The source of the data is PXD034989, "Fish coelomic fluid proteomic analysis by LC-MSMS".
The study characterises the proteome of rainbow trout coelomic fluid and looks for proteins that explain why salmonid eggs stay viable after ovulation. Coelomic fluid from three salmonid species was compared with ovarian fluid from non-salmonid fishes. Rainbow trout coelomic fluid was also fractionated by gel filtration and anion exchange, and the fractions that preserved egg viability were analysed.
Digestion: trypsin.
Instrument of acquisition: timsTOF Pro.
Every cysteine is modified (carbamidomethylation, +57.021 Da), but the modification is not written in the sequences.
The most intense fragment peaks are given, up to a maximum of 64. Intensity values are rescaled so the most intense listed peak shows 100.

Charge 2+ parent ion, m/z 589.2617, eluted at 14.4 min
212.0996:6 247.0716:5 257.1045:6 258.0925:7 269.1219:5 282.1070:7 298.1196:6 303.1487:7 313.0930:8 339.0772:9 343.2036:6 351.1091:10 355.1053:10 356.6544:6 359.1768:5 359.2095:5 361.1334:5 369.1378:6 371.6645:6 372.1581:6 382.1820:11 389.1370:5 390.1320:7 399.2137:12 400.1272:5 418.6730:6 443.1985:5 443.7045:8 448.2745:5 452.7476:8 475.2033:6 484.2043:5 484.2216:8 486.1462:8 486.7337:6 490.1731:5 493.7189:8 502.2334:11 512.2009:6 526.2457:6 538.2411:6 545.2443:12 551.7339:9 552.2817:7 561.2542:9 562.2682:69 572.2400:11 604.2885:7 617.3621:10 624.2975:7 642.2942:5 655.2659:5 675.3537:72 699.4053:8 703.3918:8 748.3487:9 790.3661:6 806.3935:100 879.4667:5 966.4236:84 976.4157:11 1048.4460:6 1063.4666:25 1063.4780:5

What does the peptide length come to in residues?
Number of residues: 9.

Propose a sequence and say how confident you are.
* NPCMLYSHR (0.99)

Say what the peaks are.
212.0996	b2
355.1053	b3-NH3
382.1820	y3-NH3
399.2137	y3
475.2033	y7-NH3 2+
486.1462	b4-NH3
545.2443	y4-NH3
562.2682	y4
675.3537	y5
806.3935	y6
966.4236	y7
1063.4780	y8

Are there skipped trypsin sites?
No missed cleavages.

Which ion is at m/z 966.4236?
The ion y7 accounts for m/z 966.4236: the last 7 residues (CMLYSHR), charge 1+.

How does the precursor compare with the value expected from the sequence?
Against the calculated m/z of 589.2657, the error is -6.8 ppm.